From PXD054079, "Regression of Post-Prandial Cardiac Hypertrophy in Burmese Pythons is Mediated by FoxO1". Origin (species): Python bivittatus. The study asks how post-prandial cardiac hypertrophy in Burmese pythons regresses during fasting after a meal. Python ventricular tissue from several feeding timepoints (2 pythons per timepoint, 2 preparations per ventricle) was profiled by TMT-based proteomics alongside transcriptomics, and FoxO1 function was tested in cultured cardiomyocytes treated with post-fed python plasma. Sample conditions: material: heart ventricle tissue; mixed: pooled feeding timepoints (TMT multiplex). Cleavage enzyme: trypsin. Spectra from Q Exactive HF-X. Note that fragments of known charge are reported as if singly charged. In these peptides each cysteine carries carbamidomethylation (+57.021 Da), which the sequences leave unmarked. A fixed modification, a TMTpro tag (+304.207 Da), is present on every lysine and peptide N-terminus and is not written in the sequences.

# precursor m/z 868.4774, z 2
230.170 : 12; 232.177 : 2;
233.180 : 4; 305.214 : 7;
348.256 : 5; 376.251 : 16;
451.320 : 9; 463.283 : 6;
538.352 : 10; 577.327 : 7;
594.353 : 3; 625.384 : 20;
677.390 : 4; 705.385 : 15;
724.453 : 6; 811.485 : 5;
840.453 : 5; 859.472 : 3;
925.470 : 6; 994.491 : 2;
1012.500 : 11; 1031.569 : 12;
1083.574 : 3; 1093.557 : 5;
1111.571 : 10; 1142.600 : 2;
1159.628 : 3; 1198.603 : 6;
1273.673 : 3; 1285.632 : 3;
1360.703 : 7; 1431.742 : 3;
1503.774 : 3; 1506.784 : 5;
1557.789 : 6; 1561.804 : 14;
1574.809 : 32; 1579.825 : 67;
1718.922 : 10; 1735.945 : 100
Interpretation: ASNQYGSVSSK, probability 99%
Modified residues: only the fixed ones
Molecular formula: C62[13C]14H124N16[15N]4O25
Explained intensity: 63%
Taxon: Python bivittatus
Measured neutral mass: 1734.940 Da
Peak labels: 451.320 (y1), 538.352 (y2), 625.384 (y3), 724.453 (y4), 811.485 (y5), 1031.569 (y7), 1159.628 (y8), 1273.673 (y9), 1360.703 (y10), 376.251 (b1), 463.283 (b2), 577.327 (b3), 705.385 (b4), 925.470 (b6), 1012.500 (b7), 1111.571 (b8), 1198.603 (b9), 1285.632 (b10), 1142.600 (y8-NH3), 994.491 (b7-H2O), 1093.557 (b8-H2O), 348.256 (a1), 677.390 (a4), 1083.574 (a8), 859.472 (precursor-H2O^2), 1735.945 (precursor), 305.214 (tag ion)